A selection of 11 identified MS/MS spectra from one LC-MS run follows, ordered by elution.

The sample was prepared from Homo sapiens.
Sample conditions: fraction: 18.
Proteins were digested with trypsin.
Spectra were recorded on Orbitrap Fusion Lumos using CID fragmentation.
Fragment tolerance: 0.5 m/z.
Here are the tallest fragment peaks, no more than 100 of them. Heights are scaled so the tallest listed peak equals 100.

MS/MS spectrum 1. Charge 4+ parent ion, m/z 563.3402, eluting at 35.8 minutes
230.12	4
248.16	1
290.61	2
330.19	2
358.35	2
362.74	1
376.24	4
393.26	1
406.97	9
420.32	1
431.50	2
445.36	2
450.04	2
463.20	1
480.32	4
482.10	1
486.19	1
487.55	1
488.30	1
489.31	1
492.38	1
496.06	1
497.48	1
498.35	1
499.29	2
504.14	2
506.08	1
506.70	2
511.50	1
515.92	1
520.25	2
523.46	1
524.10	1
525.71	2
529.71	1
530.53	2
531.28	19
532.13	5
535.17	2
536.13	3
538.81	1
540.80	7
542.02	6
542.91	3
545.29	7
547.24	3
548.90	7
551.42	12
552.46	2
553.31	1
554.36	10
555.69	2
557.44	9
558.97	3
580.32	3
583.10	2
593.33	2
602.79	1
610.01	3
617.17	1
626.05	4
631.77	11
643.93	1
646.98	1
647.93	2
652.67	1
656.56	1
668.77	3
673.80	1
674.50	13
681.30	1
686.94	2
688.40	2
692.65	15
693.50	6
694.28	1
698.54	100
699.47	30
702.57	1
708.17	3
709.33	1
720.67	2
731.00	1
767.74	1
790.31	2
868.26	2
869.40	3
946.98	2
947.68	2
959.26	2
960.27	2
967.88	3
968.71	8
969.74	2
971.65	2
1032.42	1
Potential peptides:
1) [TMT6plex]-QSAC[Carbamidomethyl]NLEK[TMT6plex]K[TMT6plex]QK[TMT6plex] 0.90
Error: -0.9 ppm
Explained intensity: 9%
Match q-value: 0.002
Precursor neutral mass: 2249.332 Da
Ion assignments: 376.24 y1+; 558.97 prec-H2O++++; 610.01 y4++; 631.77 y10+++; 674.50 y5++; 868.26 y8++

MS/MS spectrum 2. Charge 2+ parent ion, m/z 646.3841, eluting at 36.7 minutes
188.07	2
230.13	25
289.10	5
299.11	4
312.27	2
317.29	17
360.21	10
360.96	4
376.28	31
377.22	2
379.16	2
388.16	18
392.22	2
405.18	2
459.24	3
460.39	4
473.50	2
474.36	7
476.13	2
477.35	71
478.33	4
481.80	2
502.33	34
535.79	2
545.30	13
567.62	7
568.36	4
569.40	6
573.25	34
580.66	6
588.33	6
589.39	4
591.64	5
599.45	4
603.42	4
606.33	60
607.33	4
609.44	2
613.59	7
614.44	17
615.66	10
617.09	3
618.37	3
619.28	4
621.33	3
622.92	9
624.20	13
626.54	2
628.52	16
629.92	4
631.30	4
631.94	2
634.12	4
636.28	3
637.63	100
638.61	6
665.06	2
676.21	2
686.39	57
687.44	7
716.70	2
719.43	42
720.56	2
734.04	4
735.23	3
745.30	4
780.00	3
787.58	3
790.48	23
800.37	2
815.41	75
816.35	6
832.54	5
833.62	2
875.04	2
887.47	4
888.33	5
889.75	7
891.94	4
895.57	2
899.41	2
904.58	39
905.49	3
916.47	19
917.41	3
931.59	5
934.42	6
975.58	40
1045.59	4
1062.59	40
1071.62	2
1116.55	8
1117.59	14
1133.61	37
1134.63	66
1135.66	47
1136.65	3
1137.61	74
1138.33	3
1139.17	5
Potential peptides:
1) [TMT6plex]-SANAIETK[TMT6plex] 0.99
Error: -1.0 ppm
Explained intensity: 56%
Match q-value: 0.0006
Precursor neutral mass: 1290.754 Da
Ion assignments: 317.29 b1+; 360.21 a2+; 376.28 y1+; 377.22 y1+ M+1; 388.16 b2+; 474.36 a3+; 477.35 y2+; 478.33 y2+ M+1; 502.33 b3+; 545.30 a4+; 573.25 b4+; 588.33 y3-H2O+; 606.33 y3+; 607.33 y3+ M+1; 637.63 prec-H2O++; 686.39 b5+; 687.44 b5+ M+1; 719.43 y4+; 720.56 y4+ M+1; 790.48 y5+; 815.41 b6+; 816.35 b6+ M+1; 887.47 y6-NH3+; 899.41 b7-NH3+; 904.58 y6+; 905.49 y6+ M+1; 916.47 b7+; 917.41 b7+ M+1; 975.58 y7+

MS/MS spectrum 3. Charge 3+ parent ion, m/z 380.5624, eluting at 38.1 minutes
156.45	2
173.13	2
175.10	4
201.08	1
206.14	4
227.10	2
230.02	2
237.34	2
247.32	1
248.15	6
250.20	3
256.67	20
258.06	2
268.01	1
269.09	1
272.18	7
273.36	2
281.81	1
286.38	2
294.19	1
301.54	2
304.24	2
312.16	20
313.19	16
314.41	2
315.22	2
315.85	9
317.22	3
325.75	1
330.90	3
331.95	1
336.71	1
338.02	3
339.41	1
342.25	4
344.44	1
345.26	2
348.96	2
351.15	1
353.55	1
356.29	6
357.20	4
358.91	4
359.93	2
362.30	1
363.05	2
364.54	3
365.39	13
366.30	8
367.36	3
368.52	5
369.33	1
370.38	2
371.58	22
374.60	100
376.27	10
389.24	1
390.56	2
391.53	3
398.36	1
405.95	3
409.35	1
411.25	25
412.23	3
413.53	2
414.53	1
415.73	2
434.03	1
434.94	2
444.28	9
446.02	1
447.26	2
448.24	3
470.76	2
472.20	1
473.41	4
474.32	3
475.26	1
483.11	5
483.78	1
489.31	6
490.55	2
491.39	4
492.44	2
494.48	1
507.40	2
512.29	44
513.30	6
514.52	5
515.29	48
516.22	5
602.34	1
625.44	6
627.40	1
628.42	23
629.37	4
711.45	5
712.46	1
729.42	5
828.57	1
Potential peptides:
1) [TMT6plex]-DVALTVHR 0.99
Error: -0.7 ppm
Explained intensity: 59%
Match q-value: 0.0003
Precursor neutral mass: 1138.665 Da
Ion assignments: 175.10 y1+; 256.67 y4++; 312.16 y2+; 317.22 a1+; 345.26 b1+; 365.39 b5++; 374.60 prec-H2O+++; 411.25 y3+; 412.23 y3+ M+1; 444.28 b2+; 512.29 y4+; 513.30 y4+ M+1; 515.29 b3+; 516.22 b3+ M+1; 625.44 y5+; 628.42 b4+; 629.37 b4+ M+1; 711.45 b5-H2O+; 712.46 b5-H2O+ M+1; 729.42 b5+

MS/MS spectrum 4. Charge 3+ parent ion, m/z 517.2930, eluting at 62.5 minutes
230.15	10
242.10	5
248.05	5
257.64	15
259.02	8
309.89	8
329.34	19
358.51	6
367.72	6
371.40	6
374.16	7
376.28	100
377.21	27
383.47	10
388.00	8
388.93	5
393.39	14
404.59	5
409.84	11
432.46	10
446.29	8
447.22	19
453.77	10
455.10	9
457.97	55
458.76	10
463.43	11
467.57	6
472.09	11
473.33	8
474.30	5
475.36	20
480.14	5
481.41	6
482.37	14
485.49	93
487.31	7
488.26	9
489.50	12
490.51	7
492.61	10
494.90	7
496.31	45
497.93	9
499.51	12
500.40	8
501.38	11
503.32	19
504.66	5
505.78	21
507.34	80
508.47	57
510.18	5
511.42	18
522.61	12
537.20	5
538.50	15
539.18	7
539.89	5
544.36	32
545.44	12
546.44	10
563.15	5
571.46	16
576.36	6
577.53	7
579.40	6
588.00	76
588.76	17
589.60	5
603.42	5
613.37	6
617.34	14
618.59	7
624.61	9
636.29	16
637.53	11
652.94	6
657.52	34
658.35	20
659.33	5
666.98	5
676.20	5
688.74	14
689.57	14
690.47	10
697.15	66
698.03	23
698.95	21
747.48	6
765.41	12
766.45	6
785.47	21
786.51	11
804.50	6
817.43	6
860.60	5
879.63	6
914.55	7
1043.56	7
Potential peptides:
1) [TMT6plex]-GTGVLQEEMK[TMT6plex] 0.99
Error: -1.0 ppm
Explained intensity: 37%
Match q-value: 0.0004
Precursor neutral mass: 1548.857 Da
Ion assignments: 329.34 b5++; 376.28 y1+; 377.21 y1+ M+1; 393.39 b6++; 447.22 y5++; 457.97 b7++; 507.34 y2+; 511.42 prec-H2O+++; 544.36 b4+; 545.44 b4+ M+1; 588.00 b9++; 636.29 y3+; 657.52 b5+; 747.48 y4-H2O+; 765.41 y4+; 766.45 y4+ M+1; 785.47 b6+; 786.51 b6+ M+1; 914.55 b7+; 1043.56 b8+

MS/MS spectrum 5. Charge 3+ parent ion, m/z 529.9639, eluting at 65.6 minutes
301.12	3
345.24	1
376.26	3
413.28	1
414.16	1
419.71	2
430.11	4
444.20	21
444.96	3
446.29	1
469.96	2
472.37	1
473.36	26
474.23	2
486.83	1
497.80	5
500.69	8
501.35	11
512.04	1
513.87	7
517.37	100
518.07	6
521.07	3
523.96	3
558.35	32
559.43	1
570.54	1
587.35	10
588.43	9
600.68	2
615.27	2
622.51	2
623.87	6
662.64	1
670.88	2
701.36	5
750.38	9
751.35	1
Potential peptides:
1) [TMT6plex]-DLEYHLDPK[TMT6plex] 0.99
Error: -0.7 ppm
Explained intensity: 39%
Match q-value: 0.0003
Precursor neutral mass: 1586.870 Da
Ion assignments: 376.26 y1+; 444.20 b5++; 473.36 y2+; 474.23 y2+ M+1; 500.69 b6++; 558.35 b7++; 587.35 b3+; 701.36 y4+; 750.38 b4+; 751.35 b4+ M+1

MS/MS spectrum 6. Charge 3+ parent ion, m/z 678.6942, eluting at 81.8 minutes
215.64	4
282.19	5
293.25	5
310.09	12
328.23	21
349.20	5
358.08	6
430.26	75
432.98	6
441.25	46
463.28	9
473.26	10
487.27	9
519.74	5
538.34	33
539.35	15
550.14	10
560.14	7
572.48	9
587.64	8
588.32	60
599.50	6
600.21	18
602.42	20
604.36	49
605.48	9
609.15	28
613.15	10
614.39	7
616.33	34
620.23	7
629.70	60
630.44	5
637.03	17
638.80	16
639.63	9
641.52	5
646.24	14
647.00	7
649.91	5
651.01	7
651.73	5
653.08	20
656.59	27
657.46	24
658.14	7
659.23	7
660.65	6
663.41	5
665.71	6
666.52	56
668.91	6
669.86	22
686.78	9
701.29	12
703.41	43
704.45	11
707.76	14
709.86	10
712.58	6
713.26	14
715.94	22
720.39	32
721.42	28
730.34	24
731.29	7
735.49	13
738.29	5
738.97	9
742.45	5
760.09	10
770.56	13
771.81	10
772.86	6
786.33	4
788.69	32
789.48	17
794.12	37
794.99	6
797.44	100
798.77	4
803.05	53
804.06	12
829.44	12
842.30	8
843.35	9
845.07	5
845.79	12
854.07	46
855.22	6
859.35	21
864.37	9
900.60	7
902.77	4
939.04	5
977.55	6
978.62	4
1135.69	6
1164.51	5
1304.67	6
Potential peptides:
1) [Acetyl]-ATLIYVDK[TMT6plex]ENGEPGTR 0.99
Error: -1.2 ppm
Explained intensity: 48%
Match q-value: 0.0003
Precursor neutral mass: 2033.061 Da
Ion assignments: 215.64 y4++; 328.23 b3+; 430.26 y4+; 441.25 b4+; 588.32 b8++; 604.36 b5+; 605.48 b5+ M+1; 609.15 y9++; 616.33 y6+; 653.08 b9++; 666.52 y10++; 703.41 b6+; 704.45 b6+ M+1; 709.86 b10++; 715.94 y11++; 730.34 y7+; 731.29 y7+ M+1; 794.12 b12-H2O++; 797.44 y12++; 803.05 b12++; 854.07 y13++; 859.35 y8+; 1304.67 b9+

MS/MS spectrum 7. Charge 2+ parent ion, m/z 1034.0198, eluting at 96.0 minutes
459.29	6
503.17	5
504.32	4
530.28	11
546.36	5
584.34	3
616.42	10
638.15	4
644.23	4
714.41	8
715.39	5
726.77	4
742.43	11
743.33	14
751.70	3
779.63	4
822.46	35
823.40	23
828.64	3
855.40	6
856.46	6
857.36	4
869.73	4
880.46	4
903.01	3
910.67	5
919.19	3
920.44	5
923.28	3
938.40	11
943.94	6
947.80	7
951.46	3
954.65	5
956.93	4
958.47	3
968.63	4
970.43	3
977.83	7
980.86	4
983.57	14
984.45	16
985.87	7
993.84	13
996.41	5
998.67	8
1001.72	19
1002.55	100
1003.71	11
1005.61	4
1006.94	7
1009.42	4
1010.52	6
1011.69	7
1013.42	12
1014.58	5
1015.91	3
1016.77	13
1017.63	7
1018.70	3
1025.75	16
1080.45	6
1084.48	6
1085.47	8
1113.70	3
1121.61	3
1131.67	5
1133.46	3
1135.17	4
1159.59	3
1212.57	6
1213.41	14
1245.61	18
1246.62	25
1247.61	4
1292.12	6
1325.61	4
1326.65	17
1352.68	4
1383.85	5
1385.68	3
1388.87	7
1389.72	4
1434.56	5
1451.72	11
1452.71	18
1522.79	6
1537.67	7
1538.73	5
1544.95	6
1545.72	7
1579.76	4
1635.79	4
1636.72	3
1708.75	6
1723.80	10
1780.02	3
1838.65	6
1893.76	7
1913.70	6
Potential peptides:
1) [TMT6plex]-DSGGPVLQFDYEAVANR 0.90
Error: -1.0 ppm
Explained intensity: 21%
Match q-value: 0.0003
Precursor neutral mass: 2066.025 Da
Ion assignments: 459.29 y4+; 530.28 y5+; 546.36 b4+; 714.41 a6+; 742.43 b6+; 822.46 y7+; 823.40 y7+ M+1; 920.44 y8-NH3+; 983.57 b8+; 1084.48 y9+; 1113.70 b9-NH3+; 1212.57 y10+; 1245.61 b10+; 1325.61 y11+; 1537.67 b12+; 1538.73 b12+ M+1; 1635.79 y15+; 1636.72 y15+ M+1

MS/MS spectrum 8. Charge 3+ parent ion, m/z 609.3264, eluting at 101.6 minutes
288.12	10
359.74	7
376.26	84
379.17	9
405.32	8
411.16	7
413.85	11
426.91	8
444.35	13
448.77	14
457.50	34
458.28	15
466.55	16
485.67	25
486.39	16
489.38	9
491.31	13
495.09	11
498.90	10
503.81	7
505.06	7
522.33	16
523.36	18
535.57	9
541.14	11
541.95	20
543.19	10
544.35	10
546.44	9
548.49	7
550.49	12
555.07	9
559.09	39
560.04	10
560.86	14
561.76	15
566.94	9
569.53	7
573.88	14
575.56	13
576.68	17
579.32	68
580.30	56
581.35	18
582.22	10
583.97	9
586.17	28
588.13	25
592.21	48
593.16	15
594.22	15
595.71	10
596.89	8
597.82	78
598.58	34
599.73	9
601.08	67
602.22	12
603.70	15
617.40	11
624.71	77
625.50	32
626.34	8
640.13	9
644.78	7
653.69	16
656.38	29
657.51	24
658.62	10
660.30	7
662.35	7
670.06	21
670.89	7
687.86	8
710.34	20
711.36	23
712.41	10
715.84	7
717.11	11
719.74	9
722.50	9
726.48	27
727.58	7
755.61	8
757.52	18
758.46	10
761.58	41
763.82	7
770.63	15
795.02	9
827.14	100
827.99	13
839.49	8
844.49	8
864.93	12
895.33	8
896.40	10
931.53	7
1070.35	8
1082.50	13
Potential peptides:
1) [TMT6plex]-IEAITSSGQMGSFIR 0.90
Error: -1.8 ppm
Explained intensity: 22%
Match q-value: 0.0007
Precursor neutral mass: 1824.957 Da
Ion assignments: 288.12 y2+; 444.35 a2+; 457.50 b7-H2O++; 466.55 b7++; 495.09 b8++; 522.33 y4+; 535.57 y10++; 559.09 b9++; 579.32 y5+; 624.71 b10++; 656.38 b4+; 710.34 y6+; 757.52 b5+; 758.46 b5+ M+1; 844.49 b6+; 895.33 y8+; 931.53 b7+

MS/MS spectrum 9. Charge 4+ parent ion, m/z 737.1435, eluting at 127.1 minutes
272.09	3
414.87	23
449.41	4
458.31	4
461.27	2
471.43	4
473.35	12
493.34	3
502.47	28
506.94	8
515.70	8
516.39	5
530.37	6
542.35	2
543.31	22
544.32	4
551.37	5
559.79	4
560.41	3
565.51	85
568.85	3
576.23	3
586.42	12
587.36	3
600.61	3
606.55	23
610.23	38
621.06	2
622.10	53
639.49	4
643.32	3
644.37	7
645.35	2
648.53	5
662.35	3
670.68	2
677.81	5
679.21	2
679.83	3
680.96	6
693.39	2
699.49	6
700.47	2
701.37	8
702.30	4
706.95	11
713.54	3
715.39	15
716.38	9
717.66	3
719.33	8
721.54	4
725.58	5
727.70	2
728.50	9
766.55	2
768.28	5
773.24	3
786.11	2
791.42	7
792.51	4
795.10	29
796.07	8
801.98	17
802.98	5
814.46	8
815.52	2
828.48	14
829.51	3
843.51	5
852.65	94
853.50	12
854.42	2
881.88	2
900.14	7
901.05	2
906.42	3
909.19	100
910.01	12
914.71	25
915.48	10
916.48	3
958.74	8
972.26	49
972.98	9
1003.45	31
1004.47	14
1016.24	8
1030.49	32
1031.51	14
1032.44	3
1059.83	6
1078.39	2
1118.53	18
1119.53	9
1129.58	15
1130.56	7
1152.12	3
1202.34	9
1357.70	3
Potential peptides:
1) [TMT6plex]-LQDELSDVIDIK[TMT6plex]DPDFTPAAER 0.99
Error: +0.5 ppm
Explained intensity: 70%
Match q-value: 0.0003
Precursor neutral mass: 2944.545 Da
Ion assignments: 414.87 b5++; 471.43 b2+; 502.47 y9++; 543.31 y5+; 544.32 y5+ M+1; 565.51 b8++; 586.42 b3+; 587.36 b3+ M+1; 606.55 y14+++; 622.10 b9++; 644.37 y6+; 645.35 y6+ M+1; 706.95 y17+++; 715.39 b4+; 716.38 b4+ M+1; 791.42 y7+; 792.51 y7+ M+1; 795.10 y12++; 828.48 b5+; 829.51 b5+ M+1; 852.65 y13++; 906.42 y8+; 909.19 y14++; 914.71 b12++; 958.74 y15++; 972.26 b13++; 1003.45 y9+; 1004.47 y9+ M+1; 1016.24 y16++; 1030.49 b7+; 1031.51 b7+ M+1; 1118.53 y10+; 1119.53 y10+ M+1; 1129.58 b8+; 1130.56 b8+ M+1; 1202.34 b17++; 1357.70 b10+

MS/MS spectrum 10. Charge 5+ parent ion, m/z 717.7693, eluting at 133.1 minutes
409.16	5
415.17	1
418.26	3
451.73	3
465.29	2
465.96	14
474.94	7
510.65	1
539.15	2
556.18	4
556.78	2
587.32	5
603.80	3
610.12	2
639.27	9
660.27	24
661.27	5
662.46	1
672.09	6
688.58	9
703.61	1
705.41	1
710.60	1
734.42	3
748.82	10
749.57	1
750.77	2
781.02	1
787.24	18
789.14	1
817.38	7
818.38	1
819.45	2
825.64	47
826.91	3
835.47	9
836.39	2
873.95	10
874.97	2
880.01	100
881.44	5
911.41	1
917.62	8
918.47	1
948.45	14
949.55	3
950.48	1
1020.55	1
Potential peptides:
1) [TMT6plex]-DLEFTIYDDDDVSPFLEGLEERPQRK[TMT6plex] 0.90
Error: +0.4 ppm
Explained intensity: 43%
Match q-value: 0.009
Precursor neutral mass: 3583.810 Da
Ion assignments: 587.32 b3+; 639.27 y14+++; 660.27 y3+; 661.27 y3+ M+1; 734.42 b4+; 748.82 y17+++; 787.24 y18+++; 817.38 b5-H2O+; 818.38 b5-H2O+ M+1; 825.64 y19+++; 835.47 b5+; 836.39 b5+ M+1; 948.45 b6+; 949.55 b6+ M+1

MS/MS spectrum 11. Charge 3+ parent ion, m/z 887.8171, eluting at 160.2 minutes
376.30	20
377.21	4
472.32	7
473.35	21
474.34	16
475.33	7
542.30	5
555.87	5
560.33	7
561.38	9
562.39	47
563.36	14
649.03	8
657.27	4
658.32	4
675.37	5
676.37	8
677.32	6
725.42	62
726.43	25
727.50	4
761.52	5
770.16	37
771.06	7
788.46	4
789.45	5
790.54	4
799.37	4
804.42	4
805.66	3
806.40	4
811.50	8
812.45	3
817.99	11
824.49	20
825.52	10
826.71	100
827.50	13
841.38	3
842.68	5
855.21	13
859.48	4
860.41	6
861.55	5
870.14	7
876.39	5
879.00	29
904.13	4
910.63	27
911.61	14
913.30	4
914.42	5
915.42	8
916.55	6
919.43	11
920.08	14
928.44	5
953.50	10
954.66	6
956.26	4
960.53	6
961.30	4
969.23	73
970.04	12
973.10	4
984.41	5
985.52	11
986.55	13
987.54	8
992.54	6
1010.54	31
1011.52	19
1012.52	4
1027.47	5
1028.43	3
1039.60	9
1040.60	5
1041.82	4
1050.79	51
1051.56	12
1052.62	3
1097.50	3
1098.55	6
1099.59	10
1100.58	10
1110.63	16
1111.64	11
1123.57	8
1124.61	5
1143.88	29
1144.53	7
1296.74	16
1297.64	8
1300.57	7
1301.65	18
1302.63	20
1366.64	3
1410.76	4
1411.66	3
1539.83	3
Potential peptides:
1) [TMT6plex]-LEPELVEAWNQLGEVYWK[TMT6plex] 0.99
Error: +1.5 ppm
Explained intensity: 60%
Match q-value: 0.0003
Precursor neutral mass: 2660.429 Da
Ion assignments: 376.30 y1+; 377.21 y1+ M+1; 472.32 b2+; 562.39 y2+; 563.36 y2+ M+1; 725.42 y3+; 726.43 y3+ M+1; 770.16 b11++; 811.50 b5+; 812.45 b5+ M+1; 824.49 y4+; 825.52 y4+ M+1; 826.71 b12++; 855.21 b13++; 876.39 y12++; 910.63 b6+ or b14-H2O++; 919.43 b14++; 953.50 y5+; 954.66 y5+ M+1; 969.23 b15++; 992.54 y6-H2O+; 1010.54 y6+; 1011.52 y6+ M+1; 1039.60 b7+; 1040.60 b7+ M+1; 1050.79 b16++; 1110.63 b8+; 1111.64 b8+ M+1; 1123.57 y7+; 1124.61 y7+ M+1; 1143.88 b17++; 1296.74 b9+; 1297.64 b9+ M+1; 1410.76 b10+; 1411.66 b10+ M+1